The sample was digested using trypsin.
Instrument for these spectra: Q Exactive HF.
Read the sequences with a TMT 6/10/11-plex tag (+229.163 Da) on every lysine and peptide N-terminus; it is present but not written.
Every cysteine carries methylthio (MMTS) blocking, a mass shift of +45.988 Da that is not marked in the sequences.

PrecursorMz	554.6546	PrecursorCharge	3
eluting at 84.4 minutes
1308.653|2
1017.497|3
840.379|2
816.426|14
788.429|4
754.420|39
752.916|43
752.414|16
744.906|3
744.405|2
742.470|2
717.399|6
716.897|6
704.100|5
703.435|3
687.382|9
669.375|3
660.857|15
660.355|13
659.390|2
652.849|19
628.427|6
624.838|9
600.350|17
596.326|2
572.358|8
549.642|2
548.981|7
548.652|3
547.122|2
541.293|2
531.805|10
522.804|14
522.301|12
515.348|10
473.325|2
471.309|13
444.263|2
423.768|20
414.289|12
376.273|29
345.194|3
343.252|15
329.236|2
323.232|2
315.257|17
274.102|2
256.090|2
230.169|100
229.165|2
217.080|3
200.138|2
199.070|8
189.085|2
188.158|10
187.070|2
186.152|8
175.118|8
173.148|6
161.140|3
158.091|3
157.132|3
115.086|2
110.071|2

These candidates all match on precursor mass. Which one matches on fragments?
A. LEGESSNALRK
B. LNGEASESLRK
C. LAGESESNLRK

C, sequence LAGESESNLRK.

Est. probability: 99%
Fragment matches: 230.169 cleaved tag; 376.273 y1; 423.768 y5(2+); 600.350 b4; 315.257 a1; 343.252 b1; 660.857 y10(2+) isotope; 816.426 b6; 522.804 y7-H2O(2+); 660.355 y10(2+); 471.309 b3; 414.289 b2; 531.805 y7(2+); 515.348 y2-NH3; 624.838 y9(2+); 687.382 b5; 572.358 a4; 548.981 p-NH3(3+); 628.427 y3-NH3; 788.429 a6; 548.652 p-H2O(3+); 669.375 b5-H2O; 1017.497 b8; 256.090 int. GES-H2O; 659.390 a5; 274.102 int. GES; 742.470 y4-NH3; 596.326 y8(2+); 323.232 y3(2+)